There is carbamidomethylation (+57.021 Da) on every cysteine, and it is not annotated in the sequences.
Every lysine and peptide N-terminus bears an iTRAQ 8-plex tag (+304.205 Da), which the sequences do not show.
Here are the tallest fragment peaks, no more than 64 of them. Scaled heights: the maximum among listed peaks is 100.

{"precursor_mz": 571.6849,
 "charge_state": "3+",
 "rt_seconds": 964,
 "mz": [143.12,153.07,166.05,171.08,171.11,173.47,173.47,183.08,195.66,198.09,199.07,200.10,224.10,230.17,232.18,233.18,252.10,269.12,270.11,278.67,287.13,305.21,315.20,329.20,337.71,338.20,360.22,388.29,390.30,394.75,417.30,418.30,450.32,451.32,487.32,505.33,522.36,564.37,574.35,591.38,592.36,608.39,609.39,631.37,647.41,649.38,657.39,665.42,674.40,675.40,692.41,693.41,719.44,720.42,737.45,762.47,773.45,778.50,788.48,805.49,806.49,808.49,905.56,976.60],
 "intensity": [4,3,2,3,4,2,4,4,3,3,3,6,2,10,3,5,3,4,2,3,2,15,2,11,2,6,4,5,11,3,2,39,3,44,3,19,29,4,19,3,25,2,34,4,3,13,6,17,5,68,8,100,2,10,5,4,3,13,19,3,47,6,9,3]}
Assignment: ISSTIVAQSAK
ID confidence: 99%
PTMs: only the fixed ones | Molecular formula: C61[13C]14H133N19[15N]2O23 | Theoretical neutral mass: 1712.0294 Da | Bonds covered: 10 of 10 | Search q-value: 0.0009 | Observed mass: 1712.033 Da | Stretches of unproven order: none
Peak labels:
451.32 → y1
522.36 → y2
609.39 → y3
737.45 → y4
808.49 → y5
418.30 → b1
505.33 → b2
592.36 → b3
693.41 → b4
806.49 → b5
905.56 → b6
976.60 → b7
591.38 → y3-H2O
719.44 → y4-H2O
720.42 → y4-NH3
360.22 → y4-H2O++
487.32 → b2-H2O
574.35 → b3-H2O
675.40 → b4-H2O
788.48 → b5-H2O
390.30 → a1
564.37 → a3
665.42 → a4
778.50 → a5
143.12 → internal VA-CO
171.11 → internal VA
200.10 → internal AQ
269.12 → internal AQS-H2O
287.13 → internal AQS
305.21 → intact tag

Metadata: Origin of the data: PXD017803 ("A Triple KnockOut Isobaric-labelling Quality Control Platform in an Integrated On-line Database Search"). Sample from Saccharomyces cerevisiae. Protease used: trypsin. MS/MS fragmentation: HCD.